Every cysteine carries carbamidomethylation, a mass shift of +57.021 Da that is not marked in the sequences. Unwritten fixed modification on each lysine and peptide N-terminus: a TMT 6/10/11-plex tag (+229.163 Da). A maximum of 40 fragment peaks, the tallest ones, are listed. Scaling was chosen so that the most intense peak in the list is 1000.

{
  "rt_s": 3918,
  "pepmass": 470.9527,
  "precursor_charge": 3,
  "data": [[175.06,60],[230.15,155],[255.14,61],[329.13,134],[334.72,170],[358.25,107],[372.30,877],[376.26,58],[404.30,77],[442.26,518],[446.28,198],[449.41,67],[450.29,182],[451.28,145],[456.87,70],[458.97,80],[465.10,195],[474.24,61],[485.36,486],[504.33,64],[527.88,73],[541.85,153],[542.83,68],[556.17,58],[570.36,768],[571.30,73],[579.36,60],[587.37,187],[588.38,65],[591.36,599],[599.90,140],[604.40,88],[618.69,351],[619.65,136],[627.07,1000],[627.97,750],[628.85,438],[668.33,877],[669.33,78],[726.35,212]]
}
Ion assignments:
175.06 → y_1
255.14 → y_2-NH3
329.13 → y_3
334.72 → y_6^2
372.30 → b_4^2
442.26 → y_4
446.28 → a_2
465.10 → parent-H2O^3
474.24 → b_2
485.36 → b_6^2
541.85 → b_7^2
570.36 → b_8^2
587.37 → b_3
588.38 → b_3 iso1
618.69 → b_9^2
668.33 → y_6
669.33 → y_6 iso1
726.35 → b_4-NH3
Leading candidate: PFLRPELGPR (99%)
Modified residues: only the fixed ones; Calculated monoisotopic mass: 1409.8346 Da; Error: +1.2 ppm; Backbone bonds with an ion: 7 of 9; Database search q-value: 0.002; Species: Homo sapiens; Observed mass: 1409.836 Da; Residues whose order the peaks leave open: P1-F2, P5-E6

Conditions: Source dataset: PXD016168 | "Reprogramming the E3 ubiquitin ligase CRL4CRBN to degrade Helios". The sample material stems from Homo sapiens. Experimental condition: run type: fraction series; strain: Jurkat; material: cells; health: T-cell acute lymphoblastic leukemia cell line; time: 4 hours; tmt channels: vehicle (DMSO) x3, ALV1 1 µM, ALV2 1 µM; fraction: 4. The protease here was trypsin. The instrument was Orbitrap Fusion Lumos, and the fragmentation method was CID. MS2 resolution: low (0.5 m/z tolerance).